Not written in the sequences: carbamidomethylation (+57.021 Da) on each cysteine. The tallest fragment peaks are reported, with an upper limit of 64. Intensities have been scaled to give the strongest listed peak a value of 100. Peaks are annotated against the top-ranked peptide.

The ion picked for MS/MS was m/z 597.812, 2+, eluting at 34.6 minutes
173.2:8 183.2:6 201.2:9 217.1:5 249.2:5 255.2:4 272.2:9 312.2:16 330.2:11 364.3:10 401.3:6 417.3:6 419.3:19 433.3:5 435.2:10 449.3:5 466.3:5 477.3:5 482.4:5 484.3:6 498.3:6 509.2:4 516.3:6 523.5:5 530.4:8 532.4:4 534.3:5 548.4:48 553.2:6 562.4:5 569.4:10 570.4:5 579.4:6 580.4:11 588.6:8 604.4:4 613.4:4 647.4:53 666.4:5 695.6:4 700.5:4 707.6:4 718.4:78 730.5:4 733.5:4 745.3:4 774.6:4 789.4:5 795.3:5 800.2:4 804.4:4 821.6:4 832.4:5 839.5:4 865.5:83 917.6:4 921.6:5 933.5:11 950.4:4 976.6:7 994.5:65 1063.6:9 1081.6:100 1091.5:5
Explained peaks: y2 +PR = 272.2, y3 +F = 419.3, y5 +VE = 647.4, y6 +A = 718.4, y7 +F = 865.5, y7^2 = 433.3, y8 +E = 994.5, y9 +S = 1081.6, b2 +IS = 201.2, b3 +E = 330.2, b4 +F = 477.3, y2-NH3 = 255.2, y3-H2O = 401.3, y8-H2O = 976.6, y9-H2O = 1063.6, b2-H2O = 183.2, b3-H2O = 312.2, a2 = 173.2, a4 = 449.3, b5-H2O or y4-H2O = 530.4, y4 or b5 = 548.4
Match: ISEFAVEFPR (confidence 0.99)
Matched intensity: 70%; Backbone bonds with an ion: 7 of 9; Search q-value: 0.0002; Order taken from the database: V6-E7, P9-R10

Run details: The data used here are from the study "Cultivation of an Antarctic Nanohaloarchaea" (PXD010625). Digestion enzyme: trypsin. Acquisition instrument: Orbitrap Fusion Lumos. Low-resolution MS/MS; allow 0.5 m/z on fragment masses.